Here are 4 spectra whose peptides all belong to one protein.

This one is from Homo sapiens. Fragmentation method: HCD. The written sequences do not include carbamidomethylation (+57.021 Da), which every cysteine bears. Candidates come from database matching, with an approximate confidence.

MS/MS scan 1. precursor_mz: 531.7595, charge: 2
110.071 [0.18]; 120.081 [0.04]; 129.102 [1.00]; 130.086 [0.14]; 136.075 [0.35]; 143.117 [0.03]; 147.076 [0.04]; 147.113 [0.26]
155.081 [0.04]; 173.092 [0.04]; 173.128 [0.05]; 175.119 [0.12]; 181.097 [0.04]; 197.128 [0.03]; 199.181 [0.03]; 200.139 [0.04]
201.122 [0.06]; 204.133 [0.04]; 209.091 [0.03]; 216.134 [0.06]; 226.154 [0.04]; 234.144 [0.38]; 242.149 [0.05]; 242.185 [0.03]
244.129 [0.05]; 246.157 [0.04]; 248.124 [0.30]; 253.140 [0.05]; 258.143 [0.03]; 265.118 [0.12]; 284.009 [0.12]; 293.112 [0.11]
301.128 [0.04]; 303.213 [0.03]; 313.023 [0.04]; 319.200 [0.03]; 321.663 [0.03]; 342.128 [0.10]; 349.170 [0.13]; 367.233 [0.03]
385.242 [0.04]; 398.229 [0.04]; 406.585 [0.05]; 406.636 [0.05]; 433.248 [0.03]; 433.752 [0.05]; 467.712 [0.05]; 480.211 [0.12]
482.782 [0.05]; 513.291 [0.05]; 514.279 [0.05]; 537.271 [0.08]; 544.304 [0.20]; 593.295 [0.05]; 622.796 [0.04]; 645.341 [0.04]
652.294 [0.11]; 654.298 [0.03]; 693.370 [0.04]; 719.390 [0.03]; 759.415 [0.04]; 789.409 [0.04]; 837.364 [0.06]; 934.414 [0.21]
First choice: KPEDLMDSK (confidence 0.99)
Annotation: 129.102 = y1-H2O+, 234.144 = y2+, 147.113 = y1+, 934.414 = y8+, 130.086 = y1-NH3+, 349.170 = y3+, 480.211 = y4+, 342.128 = internal-PED, 216.134 = y2-H2O+, 837.364 = y7+, 467.712 = y8++, 593.295 = y5+, 226.154 = b2+

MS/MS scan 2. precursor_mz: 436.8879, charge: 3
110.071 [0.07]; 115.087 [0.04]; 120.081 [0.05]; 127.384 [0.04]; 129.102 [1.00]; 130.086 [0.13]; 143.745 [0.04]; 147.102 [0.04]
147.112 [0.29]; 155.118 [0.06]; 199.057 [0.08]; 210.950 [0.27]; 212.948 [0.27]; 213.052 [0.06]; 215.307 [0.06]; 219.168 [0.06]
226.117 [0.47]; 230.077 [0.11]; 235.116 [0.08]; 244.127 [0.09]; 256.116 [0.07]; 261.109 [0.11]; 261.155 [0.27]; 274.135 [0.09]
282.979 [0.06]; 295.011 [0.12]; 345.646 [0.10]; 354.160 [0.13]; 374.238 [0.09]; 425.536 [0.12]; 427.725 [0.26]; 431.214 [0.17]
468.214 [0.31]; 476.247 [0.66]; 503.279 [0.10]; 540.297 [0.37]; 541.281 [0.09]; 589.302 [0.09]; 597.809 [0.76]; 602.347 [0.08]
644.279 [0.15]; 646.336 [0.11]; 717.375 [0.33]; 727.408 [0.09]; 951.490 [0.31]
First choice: NDKPHDVEINK (confidence 0.99)
Annotation: 129.102 = y1-H2O+, 597.809 = y10++, 476.247 = y8++, 540.297 = y9++, 717.375 = y6+, 468.214 = b8++, 951.490 = y8+, 147.112 = y1+, 261.155 = y2+, 427.725 = y7++, 431.214 = prec-NH3+++, 130.086 = y1-NH3+, 354.160 = b6++, 230.077 = b2+, 345.646 = b6-NH3++, 503.279 = y4+, 374.238 = y3+, 589.302 = y10-NH3++, 244.127 = y2-NH3+, 235.116 = internal-PH, 602.347 = y5+, 110.071 = H immonium, 213.052 = b2-NH3+

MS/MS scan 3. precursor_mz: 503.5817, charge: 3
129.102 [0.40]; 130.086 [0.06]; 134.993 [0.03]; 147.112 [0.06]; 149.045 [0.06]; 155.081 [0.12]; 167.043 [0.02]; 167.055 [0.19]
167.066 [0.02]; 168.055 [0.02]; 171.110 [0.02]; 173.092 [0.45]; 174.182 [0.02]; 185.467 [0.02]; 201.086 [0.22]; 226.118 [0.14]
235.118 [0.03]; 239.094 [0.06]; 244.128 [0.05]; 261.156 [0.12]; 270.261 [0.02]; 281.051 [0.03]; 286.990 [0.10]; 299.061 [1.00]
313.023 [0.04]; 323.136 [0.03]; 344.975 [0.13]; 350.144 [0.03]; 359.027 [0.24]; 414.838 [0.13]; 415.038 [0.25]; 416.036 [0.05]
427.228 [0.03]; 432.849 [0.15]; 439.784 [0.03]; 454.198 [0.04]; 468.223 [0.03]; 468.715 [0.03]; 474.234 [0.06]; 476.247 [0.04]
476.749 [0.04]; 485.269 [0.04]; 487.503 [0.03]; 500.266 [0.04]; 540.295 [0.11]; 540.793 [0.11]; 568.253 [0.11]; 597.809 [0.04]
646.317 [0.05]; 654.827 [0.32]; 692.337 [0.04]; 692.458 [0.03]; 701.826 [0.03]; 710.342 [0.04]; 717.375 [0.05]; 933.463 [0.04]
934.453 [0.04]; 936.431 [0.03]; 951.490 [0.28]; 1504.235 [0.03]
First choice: AENDKPHDVEINK (confidence 0.99)
Annotation: 173.092 = a2+, 129.102 = y1-H2O+, 654.827 = y11++, 951.490 = y8+, 201.086 = b2+, 261.156 = y2+, 540.793 = y9++ isotope, 540.295 = y9++, 568.253 = b10++, 147.112 = y1+, 130.086 = y1-NH3+, 646.317 = y11-NH3++, 717.375 = y6+, 244.128 = y2-NH3+, 476.749 = y8++ isotope, 476.247 = y8++, 454.198 = b8++, 485.269 = y4-H2O+, 710.342 = y12-H2O++, 597.809 = y10++, 934.453 = y8-NH3+, 350.144 = internal-PHD

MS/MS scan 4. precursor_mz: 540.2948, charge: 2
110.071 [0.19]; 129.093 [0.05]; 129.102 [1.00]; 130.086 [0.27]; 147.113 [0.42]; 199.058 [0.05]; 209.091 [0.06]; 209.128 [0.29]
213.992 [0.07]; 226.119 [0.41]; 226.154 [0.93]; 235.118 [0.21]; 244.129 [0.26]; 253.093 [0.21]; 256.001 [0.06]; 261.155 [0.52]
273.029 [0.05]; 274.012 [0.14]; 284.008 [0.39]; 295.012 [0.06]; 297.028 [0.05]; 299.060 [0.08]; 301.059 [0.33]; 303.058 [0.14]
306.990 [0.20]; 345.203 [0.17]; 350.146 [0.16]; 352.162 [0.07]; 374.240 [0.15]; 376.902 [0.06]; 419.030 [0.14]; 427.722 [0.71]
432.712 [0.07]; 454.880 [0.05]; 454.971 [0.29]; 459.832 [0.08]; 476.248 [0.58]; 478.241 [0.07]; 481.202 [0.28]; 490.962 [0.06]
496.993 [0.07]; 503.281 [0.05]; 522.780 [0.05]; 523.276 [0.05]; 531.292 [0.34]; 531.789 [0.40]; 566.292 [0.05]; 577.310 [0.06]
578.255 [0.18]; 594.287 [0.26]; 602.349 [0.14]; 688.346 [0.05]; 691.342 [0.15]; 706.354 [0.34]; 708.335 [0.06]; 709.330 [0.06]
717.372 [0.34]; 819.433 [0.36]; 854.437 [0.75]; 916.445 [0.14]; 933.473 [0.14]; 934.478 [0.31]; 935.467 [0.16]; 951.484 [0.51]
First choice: KPHDVEINK (confidence 0.99)
Annotation: 129.102 = y1-H2O+, 226.154 = b2+, 854.437 = y7+, 427.722 = y7++, 476.248 = y8++, 261.155 = y2+, 951.484 = y8+, 147.113 = y1+, 531.789 = prec-NH3++, 819.433 = b7+, 717.372 = y6+, 706.354 = b6+, 531.292 = prec-H2O++, 209.128 = b2-NH3+, 481.202 = internal-HDVE, 130.086 = y1-NH3+, 244.129 = y2-NH3+, 253.093 = internal-HD, 235.118 = internal-PH, 110.071 = H immonium, 578.255 = internal-PHDVE, 345.203 = b3-H2O+, 350.146 = internal-PHD, 374.240 = y3+, 691.342 = internal-PHDVEI, 602.349 = y5+, 933.473 = b8+, 916.445 = b8-NH3+, 352.162 = internal-HDV, 478.241 = b4+, 577.310 = b5+, 688.346 = b6-H2O+, 503.281 = y4+

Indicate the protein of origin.
Vesicle-associated membrane protein-associated protein B/C (VAPB, O95292).

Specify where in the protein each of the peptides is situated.
KPEDLMDSK (110-118), AENDKPHDVEINK (127-139), NDKPHDVEINK (129-139), KPHDVEINK (131-139).

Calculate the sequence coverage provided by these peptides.
9% of the sequence (22 out of 243 residues).